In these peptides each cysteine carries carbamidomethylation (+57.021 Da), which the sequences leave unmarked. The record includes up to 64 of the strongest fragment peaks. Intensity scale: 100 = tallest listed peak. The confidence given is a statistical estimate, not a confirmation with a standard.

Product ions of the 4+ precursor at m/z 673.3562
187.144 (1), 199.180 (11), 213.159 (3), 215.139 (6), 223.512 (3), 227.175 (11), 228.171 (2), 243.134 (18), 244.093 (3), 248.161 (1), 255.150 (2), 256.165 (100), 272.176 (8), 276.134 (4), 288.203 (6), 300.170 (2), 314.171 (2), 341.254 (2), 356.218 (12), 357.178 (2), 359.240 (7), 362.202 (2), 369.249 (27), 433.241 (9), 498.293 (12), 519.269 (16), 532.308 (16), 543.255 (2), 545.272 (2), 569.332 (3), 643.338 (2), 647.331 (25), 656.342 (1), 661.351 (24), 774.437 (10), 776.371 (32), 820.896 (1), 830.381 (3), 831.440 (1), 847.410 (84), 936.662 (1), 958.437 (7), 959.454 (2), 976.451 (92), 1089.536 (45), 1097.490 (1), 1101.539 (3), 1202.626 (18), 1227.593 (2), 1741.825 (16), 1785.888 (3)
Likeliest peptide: WLNEIGKDEAAKEFATLIEVANTK
Reliability: 0.90
Mods: none | Elemental formula: C121H192N30O39 | Error: -0.2 ppm | Bonds covered: 10 of 23 | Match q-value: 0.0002 | Protein: Putative chlorite dismutase (NVIE_029620, A0A060HQ41) | Residues: 42-65
Matched peaks: y2 at 248.161; a2 at 272.176; b2 at 300.170; y3 at 362.202; y4 at 433.241; y5 at 532.308; b4 at 543.255; y6-H2O at 643.338; b5 at 656.342; y6 at 661.351; y7 at 774.437; b11 at 1227.593; b16-H2O at 1785.888

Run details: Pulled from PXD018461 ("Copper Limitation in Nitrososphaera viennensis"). The sample material stems from Nitrososphaera viennensis EN76. Peptides were produced with trypsin as the protease. The spectra were recorded on Q Exactive Plus. Note that fragments of known charge are reported as if singly charged.